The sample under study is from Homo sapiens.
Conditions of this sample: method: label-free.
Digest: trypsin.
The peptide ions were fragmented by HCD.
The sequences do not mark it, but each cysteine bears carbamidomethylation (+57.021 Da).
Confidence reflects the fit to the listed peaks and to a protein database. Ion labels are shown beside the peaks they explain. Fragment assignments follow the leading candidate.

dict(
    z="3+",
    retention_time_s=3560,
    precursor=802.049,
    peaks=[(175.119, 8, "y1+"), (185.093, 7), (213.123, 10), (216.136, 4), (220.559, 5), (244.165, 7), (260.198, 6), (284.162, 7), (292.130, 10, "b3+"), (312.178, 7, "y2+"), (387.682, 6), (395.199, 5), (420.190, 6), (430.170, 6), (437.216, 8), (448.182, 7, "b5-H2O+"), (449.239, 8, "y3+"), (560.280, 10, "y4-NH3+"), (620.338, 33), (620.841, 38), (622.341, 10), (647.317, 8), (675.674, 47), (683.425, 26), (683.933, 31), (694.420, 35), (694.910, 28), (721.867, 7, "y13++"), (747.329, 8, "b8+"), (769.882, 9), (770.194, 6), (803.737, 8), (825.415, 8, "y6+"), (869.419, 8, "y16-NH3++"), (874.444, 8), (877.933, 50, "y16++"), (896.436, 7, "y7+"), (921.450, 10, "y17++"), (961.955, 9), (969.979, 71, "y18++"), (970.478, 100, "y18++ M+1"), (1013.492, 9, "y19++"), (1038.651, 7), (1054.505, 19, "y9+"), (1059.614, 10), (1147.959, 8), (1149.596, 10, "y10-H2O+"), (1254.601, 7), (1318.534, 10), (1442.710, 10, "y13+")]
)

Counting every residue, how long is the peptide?
Peptide length = 23 residues.

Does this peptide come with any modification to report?
No modification to report.

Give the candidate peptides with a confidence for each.
SGFSSPSPSQTSSLGTAFTQHHR
Posterior probability: 99%

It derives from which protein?
Nuclear factor 1 A-type (NFIA, Q12857), residues 329 to 351.

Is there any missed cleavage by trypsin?
None.

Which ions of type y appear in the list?
y1, y2, y3, y6, y7, y9, y13, y16, y17, y18 and y19.

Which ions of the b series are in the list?
b3 and b8.